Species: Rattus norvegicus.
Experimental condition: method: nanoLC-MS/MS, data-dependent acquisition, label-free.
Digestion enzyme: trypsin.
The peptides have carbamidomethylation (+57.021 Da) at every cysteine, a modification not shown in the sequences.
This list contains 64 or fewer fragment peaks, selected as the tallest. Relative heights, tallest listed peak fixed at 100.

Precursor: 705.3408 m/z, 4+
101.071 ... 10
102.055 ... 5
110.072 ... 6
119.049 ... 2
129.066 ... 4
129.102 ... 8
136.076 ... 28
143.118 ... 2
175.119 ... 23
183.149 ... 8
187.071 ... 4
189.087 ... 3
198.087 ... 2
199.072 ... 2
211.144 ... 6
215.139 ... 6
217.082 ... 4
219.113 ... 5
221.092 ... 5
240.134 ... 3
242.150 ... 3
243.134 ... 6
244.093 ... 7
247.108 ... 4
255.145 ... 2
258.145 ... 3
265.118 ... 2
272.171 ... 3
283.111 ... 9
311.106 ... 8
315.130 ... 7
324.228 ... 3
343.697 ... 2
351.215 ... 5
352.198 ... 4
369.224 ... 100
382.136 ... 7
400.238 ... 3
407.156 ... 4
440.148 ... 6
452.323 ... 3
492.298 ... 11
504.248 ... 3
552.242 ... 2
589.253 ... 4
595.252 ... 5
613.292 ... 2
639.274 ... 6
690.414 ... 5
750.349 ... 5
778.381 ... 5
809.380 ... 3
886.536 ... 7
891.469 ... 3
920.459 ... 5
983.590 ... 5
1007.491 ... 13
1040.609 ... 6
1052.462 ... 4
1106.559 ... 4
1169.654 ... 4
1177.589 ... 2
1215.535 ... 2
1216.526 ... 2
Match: M(+15.99)YQ(+0.98)KPIIQSEYGADAVSGLHEDPPR
How sure: 98%
Chemical formula: C123H188N32O42S
Calculated monoisotopic mass: 2817.3280 Da
Explained intensity: 75%
Protein: Beta-glucuronidase (Gusb, P06760)
Protein positions: 527-551
Organism: Rattus norvegicus
Neutral mass: 2817.334 Da
Explained peaks: imm. Q = 101.071, imm. E = 102.055, imm. H = 110.072, internal GA = 129.066, imm. Y = 136.076, y1 = 175.119, internal PI-CO = 183.149, internal AD = 187.071, internal SE-CO = 189.087, internal SE-H2O = 199.072, internal PI = 211.144, internal SE = 217.082, internal YG = 221.092, internal IQ = 242.150, internal GAD = 244.093, b2-CH4SO = 247.108, y2-NH3 = 255.145, internal Q(+0.98)K = 258.145, y2 = 272.171, a2 = 283.111, b2 = 311.106, internal GADA = 315.130, internal PII = 324.228, y3-H2O = 351.215, y3-NH3 = 352.198, y3 = 369.224, internal HED = 382.136, internal YGAD = 407.156, b3 = 440.148, internal KPII = 452.323, y9²⁺ = 504.248, y5 = 613.292, y6 = 750.349, b6 = 778.381, b7 = 891.469, y8 = 920.459, y9 = 1007.491, b9 = 1106.559, y11 = 1177.589